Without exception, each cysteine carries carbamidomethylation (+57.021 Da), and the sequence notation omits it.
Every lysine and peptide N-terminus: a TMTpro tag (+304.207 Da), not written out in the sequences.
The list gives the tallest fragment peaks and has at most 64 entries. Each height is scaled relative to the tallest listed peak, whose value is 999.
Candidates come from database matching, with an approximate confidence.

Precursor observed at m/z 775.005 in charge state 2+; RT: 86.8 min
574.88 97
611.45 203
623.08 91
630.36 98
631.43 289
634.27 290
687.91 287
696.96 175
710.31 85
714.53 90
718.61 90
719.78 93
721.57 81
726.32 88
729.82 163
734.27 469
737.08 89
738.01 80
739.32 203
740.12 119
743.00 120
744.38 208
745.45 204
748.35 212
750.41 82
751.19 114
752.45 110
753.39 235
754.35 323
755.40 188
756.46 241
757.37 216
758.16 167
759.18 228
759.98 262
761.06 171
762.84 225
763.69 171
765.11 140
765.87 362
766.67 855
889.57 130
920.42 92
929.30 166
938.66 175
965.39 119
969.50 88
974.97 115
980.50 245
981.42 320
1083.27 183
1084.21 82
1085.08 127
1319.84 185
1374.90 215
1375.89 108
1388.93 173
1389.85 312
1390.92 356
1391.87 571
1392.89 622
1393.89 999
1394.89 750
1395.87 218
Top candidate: SNKPIILR (0.90)
Molecular formula: C58[13C]14H127N15[15N]4O17; Calculated mass: 1548.0008 Da; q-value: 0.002; Source protein: Desmoplakin (DSP, P15924); Precursor neutral mass: 1547.995 Da; Order not fixed by the main ion series: S1-K3, P4-L7
Ions assigned: 611.45 y5, 938.66 b3, 1374.90 b7, 765.87 prec-H2O(2+), 1375.89 b7 iso1

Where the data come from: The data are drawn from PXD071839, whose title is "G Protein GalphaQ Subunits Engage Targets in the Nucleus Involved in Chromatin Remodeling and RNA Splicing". The origin of the sample is Homo sapiens. Proximity labeling screen to identify signaling partners of the G protein alpha subunit Galphaq in HEK293A cells using TurboID fused to wild-type or constitutively active (Q209L) Galphaq, with a plasma membrane-targeted TurboID-CaaX as a non-specific control, each in triplicate. Biotinylated proteins were captured by streptavidin and quantified by TMT10plex multiplexed LC-MS/MS. Digestion enzyme: trypsin. For these measurements the instrument was Orbitrap Fusion and fragmentation was done by CID. MS2 resolution: low (0.5 m/z tolerance).